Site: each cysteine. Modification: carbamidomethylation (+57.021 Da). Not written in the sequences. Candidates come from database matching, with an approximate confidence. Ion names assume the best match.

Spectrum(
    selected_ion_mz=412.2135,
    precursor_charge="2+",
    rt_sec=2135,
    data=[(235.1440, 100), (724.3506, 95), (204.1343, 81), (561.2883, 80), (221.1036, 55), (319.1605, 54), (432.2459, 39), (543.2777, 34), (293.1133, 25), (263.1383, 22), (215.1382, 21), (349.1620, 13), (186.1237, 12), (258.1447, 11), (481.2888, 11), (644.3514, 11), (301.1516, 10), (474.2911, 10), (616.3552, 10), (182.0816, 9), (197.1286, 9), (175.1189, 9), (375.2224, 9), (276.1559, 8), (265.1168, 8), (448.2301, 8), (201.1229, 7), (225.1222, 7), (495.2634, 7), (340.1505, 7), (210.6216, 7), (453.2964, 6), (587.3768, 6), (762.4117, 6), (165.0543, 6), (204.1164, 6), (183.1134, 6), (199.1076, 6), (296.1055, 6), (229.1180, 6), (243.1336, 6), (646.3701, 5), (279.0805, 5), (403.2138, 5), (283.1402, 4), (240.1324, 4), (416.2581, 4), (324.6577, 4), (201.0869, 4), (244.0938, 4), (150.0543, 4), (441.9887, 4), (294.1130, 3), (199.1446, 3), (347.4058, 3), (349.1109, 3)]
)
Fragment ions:
m/z 204.1343: y2
m/z 319.1605: y3
m/z 432.2459: y4
m/z 561.2883: y5
m/z 724.3506: y6
m/z 263.1383: b2
m/z 186.1237: y2-18
m/z 301.1516: y3-18
m/z 543.2777: y5-18
m/z 235.1440: a2
m/z 201.1229: int. ID-28
m/z 215.1382: int. EI-28
m/z 225.1222: int. EI-18
m/z 229.1180: int. ID
m/z 243.1336: int. EI
m/z 265.1168: int. YE-28
m/z 293.1133: int. YE
Peptide: VYEIDGK
Confidence: 99%
Modified residues: none
Molecular formula: C37H58N8O13
Monoisotopic mass: 822.4123 Da
Share of listed intensity explained: 67%
Bonds covered: 5 of 6
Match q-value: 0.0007
Observed mass: 822.412 Da

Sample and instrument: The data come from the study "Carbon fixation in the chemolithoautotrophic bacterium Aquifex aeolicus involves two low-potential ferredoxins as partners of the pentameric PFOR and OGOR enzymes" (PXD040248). Species sampled: Aquifex aeolicus. Sample details: strain: VF5; material: cells; medium: SME mineral medium with H2/CO2 and thiosulfate; time: late exponential phase; extract: soluble fraction. Peptides were produced with trypsin as the protease. Acquisition: HCD on Q Exactive.